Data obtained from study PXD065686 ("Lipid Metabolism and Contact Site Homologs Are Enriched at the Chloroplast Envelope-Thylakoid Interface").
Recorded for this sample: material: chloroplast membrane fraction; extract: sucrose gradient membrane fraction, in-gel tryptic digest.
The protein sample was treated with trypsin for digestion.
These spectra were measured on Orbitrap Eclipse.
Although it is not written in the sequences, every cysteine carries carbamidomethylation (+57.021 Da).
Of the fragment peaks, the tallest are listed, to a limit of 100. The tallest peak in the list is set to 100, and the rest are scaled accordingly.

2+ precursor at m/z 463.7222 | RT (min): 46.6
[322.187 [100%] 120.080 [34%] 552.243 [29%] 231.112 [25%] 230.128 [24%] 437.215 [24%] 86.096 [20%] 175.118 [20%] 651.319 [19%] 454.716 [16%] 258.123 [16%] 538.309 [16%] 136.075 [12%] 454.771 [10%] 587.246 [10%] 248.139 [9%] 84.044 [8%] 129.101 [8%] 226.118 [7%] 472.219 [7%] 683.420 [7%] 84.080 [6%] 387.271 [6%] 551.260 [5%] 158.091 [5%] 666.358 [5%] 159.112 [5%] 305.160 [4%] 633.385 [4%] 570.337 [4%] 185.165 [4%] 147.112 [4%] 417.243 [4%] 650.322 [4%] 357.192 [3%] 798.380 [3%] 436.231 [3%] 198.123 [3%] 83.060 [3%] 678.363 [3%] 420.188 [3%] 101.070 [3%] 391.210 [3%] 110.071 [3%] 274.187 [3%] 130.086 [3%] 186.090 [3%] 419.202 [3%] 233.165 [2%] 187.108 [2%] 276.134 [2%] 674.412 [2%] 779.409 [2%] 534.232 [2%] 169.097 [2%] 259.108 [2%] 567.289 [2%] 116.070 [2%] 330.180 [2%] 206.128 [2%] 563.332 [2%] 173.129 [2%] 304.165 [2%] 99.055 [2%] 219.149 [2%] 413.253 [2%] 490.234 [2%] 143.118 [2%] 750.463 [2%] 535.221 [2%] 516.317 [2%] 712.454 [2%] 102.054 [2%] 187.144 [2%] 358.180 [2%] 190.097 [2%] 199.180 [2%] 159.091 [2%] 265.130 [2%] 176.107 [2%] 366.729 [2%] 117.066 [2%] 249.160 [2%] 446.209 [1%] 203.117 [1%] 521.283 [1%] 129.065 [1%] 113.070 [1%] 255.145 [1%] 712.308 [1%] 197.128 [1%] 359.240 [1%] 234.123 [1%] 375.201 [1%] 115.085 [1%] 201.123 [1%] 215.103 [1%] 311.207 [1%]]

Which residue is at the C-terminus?
Arginine, symbol R.

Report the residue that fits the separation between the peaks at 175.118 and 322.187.
gap=147.069; residue=phenylalanine (F); residue mass=147.068

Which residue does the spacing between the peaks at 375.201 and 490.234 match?
gap=115.033; residue=aspartate (D); residue mass=115.027

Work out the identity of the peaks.
y1+ +R (175.12) | y2+ +F (322.19) | y3+ +N(deam) (437.22) | y4+ +D (552.24) | y5+ +V (651.32) | y6+ +F (798.38) | b2+ +QF (276.13) | b3+ +V (375.20) | b4+ +D (490.23) | y1-NH3+ (158.09) | y2-NH3+ (305.16) | y3-H2O+ (419.20) | y3-NH3+ (420.19) | y4-H2O+ (534.23) | y4-NH3+ (535.22) | b2-H2O+ (258.12) | b2-NH3+ (259.11) | b3-H2O+ (357.19) | b3-NH3+ (358.18) | b4-H2O+ (472.22) | b5-H2O+ (587.25) | a1+ (101.07) | a2+ (248.14) | precursor-H2O++ (454.72) | internal VD-CO (187.11) | internal VD (215.10) | imm. Q-NH3 (84.04) | imm. F (120.08)

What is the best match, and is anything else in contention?
1) QFVDN(deam)FR: confident, 99%

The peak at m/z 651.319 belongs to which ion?
The identity of the m/z 651.319 peak is y5+: the last 5 residues (VDNFR), charge 1+.

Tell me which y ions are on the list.
y1, y2, y3, y4, y5 and y6.

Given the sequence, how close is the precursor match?
The m/z should be 463.7220 in theory, so the error is +0.5 ppm.